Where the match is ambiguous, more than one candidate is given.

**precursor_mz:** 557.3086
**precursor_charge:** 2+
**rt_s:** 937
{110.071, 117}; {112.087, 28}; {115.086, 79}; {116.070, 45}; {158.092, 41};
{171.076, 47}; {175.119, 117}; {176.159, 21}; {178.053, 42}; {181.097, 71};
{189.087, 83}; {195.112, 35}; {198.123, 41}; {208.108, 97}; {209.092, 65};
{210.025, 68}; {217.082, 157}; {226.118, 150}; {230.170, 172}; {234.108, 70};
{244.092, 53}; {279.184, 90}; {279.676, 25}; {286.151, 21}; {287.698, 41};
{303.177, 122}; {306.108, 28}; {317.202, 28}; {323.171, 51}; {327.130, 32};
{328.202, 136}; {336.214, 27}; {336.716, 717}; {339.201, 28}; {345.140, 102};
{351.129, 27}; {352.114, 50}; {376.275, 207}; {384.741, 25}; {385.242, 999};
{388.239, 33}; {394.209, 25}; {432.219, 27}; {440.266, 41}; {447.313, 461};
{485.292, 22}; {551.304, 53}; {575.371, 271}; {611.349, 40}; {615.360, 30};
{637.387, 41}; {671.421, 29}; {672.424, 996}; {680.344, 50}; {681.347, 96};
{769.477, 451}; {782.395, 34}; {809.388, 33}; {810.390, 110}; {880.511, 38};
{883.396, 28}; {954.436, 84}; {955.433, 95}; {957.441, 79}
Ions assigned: 376.275 (y1), 447.313 (y2), 575.371 (y3), 672.424 (y4), 336.716 (y4 2+), 769.477 (y5), 385.242 (y5 2+), 217.082 (b2), 345.140 (b3), 328.202 (y4-NH3 2+), 880.511 (y6-NH3), 327.130 (b3-H2O), 189.087 (a2), 195.112 (int(PP)), 198.123 (int(QP-CO)), 226.118 (int(QP)), 244.092 (int(DQ)), 323.171 (int(QPP)), 394.209 (int(PPQA)), 230.170 (cleaved tag)
Candidate peptides:
1) TDQPPQAK[+229.1629] [99%]
Modified residues: a TMT 6/10/11-plex tag on K8; Elemental formula: C45[13C]4H81N12[15N]O16; Mass error: -0.2 ppm; Explained intensity: 69%; Bond coverage: 6 of 7; Taxon: Mus musculus; Measured neutral mass: 1112.603 Da; Residues whose order the peaks leave open: T1-D2

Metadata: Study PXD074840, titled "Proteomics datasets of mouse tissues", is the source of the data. Species sampled: Mus musculus. Experimental condition: strain: C57BL/6N; sex: male and female mixed in TMT set. The digesting enzyme was trypsin. The peptide ions were fragmented by HCD; the mass spectrometer was Orbitrap Exploris 240.